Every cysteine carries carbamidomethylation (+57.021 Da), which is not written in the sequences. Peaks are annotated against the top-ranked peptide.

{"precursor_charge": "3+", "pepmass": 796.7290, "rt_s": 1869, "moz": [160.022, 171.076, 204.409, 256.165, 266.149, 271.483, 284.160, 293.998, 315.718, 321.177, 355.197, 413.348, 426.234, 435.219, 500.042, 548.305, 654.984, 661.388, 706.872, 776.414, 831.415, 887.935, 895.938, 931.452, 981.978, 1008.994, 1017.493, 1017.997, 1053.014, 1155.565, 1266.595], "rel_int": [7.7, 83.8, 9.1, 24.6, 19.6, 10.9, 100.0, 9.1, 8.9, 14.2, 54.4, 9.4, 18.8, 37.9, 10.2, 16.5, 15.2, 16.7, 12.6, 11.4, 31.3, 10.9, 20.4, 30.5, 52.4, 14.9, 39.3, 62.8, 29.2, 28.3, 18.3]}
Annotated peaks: b2 (171.08) | a3 (256.17) | b3-H2O (266.15) | b3 (284.16) | y3 (321.18) | b4 (355.20) | b5 (426.23) | y4 (435.22) | y5 (548.31) | y6 (661.39) | y7 (776.41) | y14^2+ (831.42) | y15^2+ (895.94) | y16^2+ (931.45) | y17^2+ (981.98) | y18^2+ (1017.49) | y18^2+ 13C (1018.00) | y19^2+ (1053.01) | y10 (1155.57) | y11-NH3 (1266.60)
Likeliest peptide: [+42.0106]-AGLAATAESYKQHNQDLINSSK
Confidence in the match: very likely, 85%
Lower-ranked matches: anything else (long shot, 15%)
Elemental formula: C101H162N30O37
Monoisotopic mass: 2387.1717 Da
Cleavages seen: 13 of 21
Protein: OmpA/MotB domain protein (Fjoh_2921, A5FFS2)
Position in protein: 52-73
Taxon: Flavobacterium johnsoniae
Stretches of unproven order: A1-G2, S9-Q12, H13-Q15, S20-K22

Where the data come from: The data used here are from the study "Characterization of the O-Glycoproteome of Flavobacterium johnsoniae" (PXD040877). The specimen is from Flavobacterium johnsoniae UW101. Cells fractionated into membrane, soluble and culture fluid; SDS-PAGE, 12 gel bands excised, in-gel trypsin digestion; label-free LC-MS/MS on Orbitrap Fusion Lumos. Sample details: strain: UW101; extract: SDS-PAGE gel bands, trypsin digest. For digestion, trypsin was used. Instrument used: Orbitrap Fusion Lumos.